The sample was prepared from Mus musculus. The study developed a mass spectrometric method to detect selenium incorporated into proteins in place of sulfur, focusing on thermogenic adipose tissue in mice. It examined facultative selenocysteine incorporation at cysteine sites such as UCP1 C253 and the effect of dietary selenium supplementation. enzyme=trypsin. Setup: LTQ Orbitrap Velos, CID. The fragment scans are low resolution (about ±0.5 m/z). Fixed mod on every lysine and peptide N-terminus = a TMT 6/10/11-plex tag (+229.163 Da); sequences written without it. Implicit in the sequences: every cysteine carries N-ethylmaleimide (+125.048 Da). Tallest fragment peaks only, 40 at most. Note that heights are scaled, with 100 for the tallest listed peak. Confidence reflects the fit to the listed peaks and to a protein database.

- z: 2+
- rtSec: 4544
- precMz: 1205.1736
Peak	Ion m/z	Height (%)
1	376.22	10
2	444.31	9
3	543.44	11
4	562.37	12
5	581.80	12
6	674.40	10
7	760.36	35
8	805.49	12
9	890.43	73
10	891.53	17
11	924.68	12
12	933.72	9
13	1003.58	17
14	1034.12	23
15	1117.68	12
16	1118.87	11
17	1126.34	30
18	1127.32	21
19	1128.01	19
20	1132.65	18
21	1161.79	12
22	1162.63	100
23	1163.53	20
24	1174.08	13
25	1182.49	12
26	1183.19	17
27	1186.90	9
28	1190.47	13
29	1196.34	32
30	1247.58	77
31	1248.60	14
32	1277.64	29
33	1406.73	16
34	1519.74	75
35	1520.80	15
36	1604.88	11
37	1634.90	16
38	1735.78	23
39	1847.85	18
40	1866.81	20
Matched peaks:
376.22	y1
444.31	b2
543.44	b3
562.37	y2
674.40	b4
760.36	y8^2
805.49	y4
890.43	b6
891.53	b6 M+1
924.68	b12^2
1003.58	b7
1034.12	y13^2
1132.65	b8
1162.63	y5
1163.53	y5 M+1
1196.34	p-H2O^2
1247.58	b9
1248.60	b9 M+1
1277.64	y6
1406.73	y7
1519.74	y8
1520.80	y8 M+1
1604.88	b10
1634.90	y9
1735.78	y10
1847.85	b12
1866.81	y11
Ranked matches:
#1 LTVMTDLEDKNEWK, probability 99%
Chemical formula: C99[13C]12H180N21[15N]3O32S
Mass error: +4.0 ppm
Bonds covered: 12 of 13
Observed mass: 2408.333 Da